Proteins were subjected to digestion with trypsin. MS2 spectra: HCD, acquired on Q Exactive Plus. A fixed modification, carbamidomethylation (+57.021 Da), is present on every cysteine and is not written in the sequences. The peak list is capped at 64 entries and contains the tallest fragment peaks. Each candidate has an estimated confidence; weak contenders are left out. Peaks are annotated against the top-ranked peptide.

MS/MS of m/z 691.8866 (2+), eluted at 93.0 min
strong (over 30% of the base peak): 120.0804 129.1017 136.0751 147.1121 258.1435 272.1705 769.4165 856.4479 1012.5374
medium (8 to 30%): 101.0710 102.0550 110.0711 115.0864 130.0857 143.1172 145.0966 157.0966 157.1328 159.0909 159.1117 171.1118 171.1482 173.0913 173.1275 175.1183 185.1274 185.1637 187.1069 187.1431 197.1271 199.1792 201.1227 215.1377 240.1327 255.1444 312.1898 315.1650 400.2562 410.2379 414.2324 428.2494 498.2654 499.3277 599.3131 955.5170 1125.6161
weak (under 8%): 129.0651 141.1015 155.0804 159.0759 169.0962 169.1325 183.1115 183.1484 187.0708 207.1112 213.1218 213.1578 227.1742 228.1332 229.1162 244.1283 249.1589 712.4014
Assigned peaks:
175.12  y1 +R
272.17  y2 +P
599.31  y5 +SPE(+14.02)
712.40  y6 +L
769.42  y7 +G
856.45  y8 +S
955.52  y9 +V
1012.54  y10 +G
1125.62  y11 +L
258.14  b3 +SGL
428.25  b5 +LG
255.14  y2-NH3
240.13  b3-H2O
410.24  b5-H2O
400.26  a5
244.13  int GVS
Peptide call: SGLLGVSGLSPE(+14.02)PR
Match confidence: speculative, 35%